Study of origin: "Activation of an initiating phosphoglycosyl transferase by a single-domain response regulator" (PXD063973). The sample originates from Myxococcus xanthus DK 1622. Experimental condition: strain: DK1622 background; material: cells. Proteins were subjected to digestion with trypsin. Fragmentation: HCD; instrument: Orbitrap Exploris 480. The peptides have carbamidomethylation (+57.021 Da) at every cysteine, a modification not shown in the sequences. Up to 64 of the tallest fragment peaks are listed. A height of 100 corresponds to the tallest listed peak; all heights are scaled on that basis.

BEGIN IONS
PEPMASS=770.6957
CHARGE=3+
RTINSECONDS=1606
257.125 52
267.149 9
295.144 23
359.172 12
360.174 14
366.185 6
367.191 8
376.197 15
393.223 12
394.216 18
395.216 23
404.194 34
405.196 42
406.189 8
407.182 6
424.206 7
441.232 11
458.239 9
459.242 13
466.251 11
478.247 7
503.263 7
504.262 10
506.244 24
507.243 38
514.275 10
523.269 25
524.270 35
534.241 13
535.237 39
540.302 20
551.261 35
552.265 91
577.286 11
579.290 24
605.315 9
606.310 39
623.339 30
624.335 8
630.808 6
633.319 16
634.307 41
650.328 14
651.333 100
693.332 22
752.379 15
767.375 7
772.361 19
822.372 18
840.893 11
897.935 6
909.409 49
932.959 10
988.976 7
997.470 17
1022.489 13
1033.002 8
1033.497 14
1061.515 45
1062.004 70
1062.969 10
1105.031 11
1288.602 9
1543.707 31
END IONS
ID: TSGAEAIHPGYGFLSENADFAR
Confidence in the match: 99%
Error: -2.6 ppm
Share of listed intensity explained: 25%
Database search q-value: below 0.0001
Protein match: Acetyl-CoA carboxylase, biotin carboxylase (accC, Q1DG58)
Organism: Myxococcus xanthus
Peak annotations: 376.197 y(3)-NH3, 393.223 y(3), 579.290 y(5), 693.332 y(6), 767.375 b(8), 772.361 y(14)++, 822.372 y(7), 840.893 y(15)++, 909.409 y(8), 932.959 y(17)++, 988.976 y(18)-NH3++, 997.470 y(18)++, 1022.489 y(9), 1033.002 y(19)++, 1033.497 y(19)++ M+1, 1061.515 y(20)++, 1105.031 y(21)++, 1288.602 b(13), 1543.707 y(14)